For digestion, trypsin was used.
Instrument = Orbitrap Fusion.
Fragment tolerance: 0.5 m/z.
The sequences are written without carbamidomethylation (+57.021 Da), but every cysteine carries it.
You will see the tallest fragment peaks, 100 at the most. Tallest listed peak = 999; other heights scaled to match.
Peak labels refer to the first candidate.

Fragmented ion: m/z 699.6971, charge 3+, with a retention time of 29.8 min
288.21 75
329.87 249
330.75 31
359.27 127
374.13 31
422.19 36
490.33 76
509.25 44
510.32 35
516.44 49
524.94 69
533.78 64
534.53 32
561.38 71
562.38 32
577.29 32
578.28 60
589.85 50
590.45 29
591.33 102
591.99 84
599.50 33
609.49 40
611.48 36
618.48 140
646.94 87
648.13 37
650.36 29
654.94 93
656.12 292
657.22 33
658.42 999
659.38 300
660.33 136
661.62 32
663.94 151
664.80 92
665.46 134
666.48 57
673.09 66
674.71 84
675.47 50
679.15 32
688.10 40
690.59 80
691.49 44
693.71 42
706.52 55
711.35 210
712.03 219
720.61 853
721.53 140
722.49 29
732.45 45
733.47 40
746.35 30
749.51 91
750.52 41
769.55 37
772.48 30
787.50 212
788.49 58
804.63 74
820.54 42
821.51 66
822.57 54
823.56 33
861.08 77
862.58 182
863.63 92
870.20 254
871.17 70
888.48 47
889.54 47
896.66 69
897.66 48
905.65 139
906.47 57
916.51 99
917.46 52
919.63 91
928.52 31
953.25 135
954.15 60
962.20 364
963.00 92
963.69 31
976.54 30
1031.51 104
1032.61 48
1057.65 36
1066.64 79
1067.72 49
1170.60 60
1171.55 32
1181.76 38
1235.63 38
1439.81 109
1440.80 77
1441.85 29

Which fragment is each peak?
y(2) = 288.21, y(3) = 359.27, y(4) = 490.33, y(5) = 561.38, y(6) = 658.42, y(6)++ = 329.87, y(7) = 787.50, y(8) = 916.51, y(9) = 1031.51, y(9)++ = 516.44, y(10)++ = 589.85, y(11) = 1235.63, y(11)++ = 618.48, y(12)++ = 674.71, b(6) = 650.36, b(7) = 749.51, b(8) = 862.58, b(9) = 919.63, b(10) = 1066.64, b(11) = 1181.76, b(11)++ = 591.33, b(12)++ = 656.12, b(13) = 1439.81, b(13)++ = 720.61, b(15)++ = 804.63, b(16)++ = 870.20, b(17)++ = 905.65, b(18)++ = 962.20, b(7)-NH3 = 732.45, b(12)-H2O++ = 646.94, b(13)-H2O++ = 711.35, b(18)-H2O++ = 953.25, y(5) 13C = 562.38, y(6) 13C = 659.38, b(7) 13C = 750.52, y(7) 13C = 788.49, b(8) 13C = 863.63, y(8) 13C = 917.46, y(9) 13C = 1032.61, b(10) 13C = 1067.72, b(13) 13C = 1440.80

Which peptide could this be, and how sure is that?
VLHAQTVIGFDEEPAMAIR 99%

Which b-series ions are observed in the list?
b6, b7, b8, b9, b10, b11, b12, b13, b15, b16, b17 and b18.

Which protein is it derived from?
Phosphate acyltransferase (plsX, A0ABT5UUI9), residues 57 to 75.

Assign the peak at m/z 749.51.
You are looking at b(7) at m/z 749.51, which corresponds to the first 7 residues (VLHAQTV), charge 1+.